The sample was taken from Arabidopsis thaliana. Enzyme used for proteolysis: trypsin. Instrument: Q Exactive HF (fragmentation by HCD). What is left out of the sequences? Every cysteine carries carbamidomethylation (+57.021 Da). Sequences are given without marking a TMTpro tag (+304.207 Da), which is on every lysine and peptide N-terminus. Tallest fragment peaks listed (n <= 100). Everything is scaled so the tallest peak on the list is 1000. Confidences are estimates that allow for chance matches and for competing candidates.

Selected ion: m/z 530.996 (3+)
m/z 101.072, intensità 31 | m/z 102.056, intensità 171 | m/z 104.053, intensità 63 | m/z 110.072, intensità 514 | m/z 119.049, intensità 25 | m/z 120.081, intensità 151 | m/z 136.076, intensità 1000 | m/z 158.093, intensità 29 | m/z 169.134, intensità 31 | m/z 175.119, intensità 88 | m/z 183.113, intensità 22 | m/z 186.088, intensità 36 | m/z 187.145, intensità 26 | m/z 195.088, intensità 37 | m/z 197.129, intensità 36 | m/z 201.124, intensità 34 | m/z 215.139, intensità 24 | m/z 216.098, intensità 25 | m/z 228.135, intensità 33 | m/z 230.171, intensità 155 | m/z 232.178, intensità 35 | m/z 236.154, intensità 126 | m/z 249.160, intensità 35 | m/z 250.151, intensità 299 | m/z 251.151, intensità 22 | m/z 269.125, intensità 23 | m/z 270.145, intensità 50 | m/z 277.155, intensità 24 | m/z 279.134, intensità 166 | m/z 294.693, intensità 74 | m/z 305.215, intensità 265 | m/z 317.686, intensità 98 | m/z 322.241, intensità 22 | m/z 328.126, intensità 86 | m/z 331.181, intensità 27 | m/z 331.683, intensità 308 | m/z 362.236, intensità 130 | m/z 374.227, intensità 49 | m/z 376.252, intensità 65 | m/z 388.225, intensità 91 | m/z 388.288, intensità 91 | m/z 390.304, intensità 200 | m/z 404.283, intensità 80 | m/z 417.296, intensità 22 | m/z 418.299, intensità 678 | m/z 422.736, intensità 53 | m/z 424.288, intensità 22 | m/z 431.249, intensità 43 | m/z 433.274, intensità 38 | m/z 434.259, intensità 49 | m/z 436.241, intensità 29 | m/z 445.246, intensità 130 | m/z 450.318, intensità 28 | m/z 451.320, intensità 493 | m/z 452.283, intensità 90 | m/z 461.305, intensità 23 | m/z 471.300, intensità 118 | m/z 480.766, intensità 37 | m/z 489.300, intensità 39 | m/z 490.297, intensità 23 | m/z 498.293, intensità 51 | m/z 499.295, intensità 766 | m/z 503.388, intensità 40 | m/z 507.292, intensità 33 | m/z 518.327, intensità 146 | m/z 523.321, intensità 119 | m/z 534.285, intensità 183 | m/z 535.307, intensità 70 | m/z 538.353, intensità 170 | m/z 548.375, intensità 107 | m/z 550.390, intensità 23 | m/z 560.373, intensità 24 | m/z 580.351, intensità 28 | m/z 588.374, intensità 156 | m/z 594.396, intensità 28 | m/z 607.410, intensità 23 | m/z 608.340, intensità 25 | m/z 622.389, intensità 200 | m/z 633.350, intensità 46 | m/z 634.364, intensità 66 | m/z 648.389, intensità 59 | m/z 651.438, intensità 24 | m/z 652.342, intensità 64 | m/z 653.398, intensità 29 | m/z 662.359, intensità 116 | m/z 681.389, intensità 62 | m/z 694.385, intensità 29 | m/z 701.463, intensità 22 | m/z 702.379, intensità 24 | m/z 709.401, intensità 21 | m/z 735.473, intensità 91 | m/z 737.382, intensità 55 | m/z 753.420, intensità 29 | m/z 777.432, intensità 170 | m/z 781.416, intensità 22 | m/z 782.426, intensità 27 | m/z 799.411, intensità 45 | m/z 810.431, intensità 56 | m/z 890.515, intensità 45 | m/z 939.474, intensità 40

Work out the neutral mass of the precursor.
M = (m/z − 1.00728) × 3 = 1589.966 Da.

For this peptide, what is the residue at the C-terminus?
It is lysine (K).

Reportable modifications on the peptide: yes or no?
None to report.

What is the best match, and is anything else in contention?
1) ETIEIIHK [98%]

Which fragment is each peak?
[(451.320, "y1"), (588.374, "y2"), (294.693, "y2^2"), (701.463, "y3"), (434.259, "b1"), (535.307, "b2"), (648.389, "b3"), (777.432, "b4"), (890.515, "b5"), (102.056, "E immonium"), (110.072, "H immonium"), (305.215, "whole tag")]

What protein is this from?
Probable transmembrane GTPase FZO-like, chloroplastic (FZL, Q1KPV0), residues 321 to 328; it is shared, with other genes numbering 2.

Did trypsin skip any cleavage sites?
Zero missed sites.

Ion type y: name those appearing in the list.
y1, y2 and y3.